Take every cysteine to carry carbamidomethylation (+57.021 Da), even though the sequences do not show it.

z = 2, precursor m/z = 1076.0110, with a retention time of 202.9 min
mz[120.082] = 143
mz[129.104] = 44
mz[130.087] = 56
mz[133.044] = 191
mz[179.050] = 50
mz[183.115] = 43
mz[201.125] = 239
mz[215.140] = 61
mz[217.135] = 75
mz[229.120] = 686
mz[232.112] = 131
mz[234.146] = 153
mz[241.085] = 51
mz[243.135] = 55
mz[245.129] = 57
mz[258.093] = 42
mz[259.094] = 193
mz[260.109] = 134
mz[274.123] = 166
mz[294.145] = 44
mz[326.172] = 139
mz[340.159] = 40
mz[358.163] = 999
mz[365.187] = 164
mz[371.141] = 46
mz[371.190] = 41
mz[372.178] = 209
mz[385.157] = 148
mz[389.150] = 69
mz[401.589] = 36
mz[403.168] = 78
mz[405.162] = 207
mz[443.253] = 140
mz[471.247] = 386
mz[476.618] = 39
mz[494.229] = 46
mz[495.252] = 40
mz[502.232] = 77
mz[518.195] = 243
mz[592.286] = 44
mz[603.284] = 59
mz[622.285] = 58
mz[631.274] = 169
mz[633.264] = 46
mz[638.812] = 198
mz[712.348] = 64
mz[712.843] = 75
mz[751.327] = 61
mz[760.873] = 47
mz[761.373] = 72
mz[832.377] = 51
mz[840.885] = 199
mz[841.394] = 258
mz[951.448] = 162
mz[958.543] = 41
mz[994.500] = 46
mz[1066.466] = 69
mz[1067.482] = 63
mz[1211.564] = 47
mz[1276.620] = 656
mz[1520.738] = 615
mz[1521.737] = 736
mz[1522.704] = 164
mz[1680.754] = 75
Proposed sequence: VEELCPFPLDSLQ(deam)QEMSK
Est. probability: 0.95
Molecular formula: C93H147N21O33S2; Theoretical neutral mass: 2149.9912 Da; Share of listed intensity explained: 88%; Organism: Homo sapiens; Residues the ladder does not order: V1-E2, P8-L9, S11-L12, S17-K18
Explained peaks: 120.082 = immonium F; 129.104 = y1-H2O; 130.087 = y1-NH3; 133.044 = immonium C(cam); 201.125 = a2; 215.140 = internal EL-CO; 217.135 = internal PF-CO; 229.120 = b2; 234.146 = y2; 241.085 = internal EE-H2O; 243.135 = internal EL; 245.129 = internal PF; 258.093 = internal CP; 259.094 = internal EE; 274.123 = internal LC; 326.172 = internal PLD; 358.163 = b3; 365.187 = y3; 371.141 = internal QEM-H2O; 372.178 = internal EEL; 385.157 = internal ELC-H2O; 389.150 = internal QEM; 403.168 = internal ELC; 405.162 = internal CPF; 443.253 = a4; 471.247 = b4; 494.229 = y4; 518.195 = internal Q(deam)QEM; 603.284 = a5; 622.285 = y5; 631.274 = b5; 638.812 = y11(2+); 712.348 = y12(2+); 751.327 = y6; 760.873 = y13(2+); 761.373 = y13(2+) iso1; 832.377 = y14-NH3(2+); 840.885 = y14(2+); 841.394 = y14(2+) iso1; 951.448 = y8; 1066.466 = y9; 1276.620 = y11; 1520.738 = y13; 1521.737 = y13 iso1; 1680.754 = y14

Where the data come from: The biological material was derived from Homo sapiens. Conditions of this sample: method: Q Exactive, LC-MS/MS. Proteolysis was carried out with trypsin. Peptides were fragmented with HCD.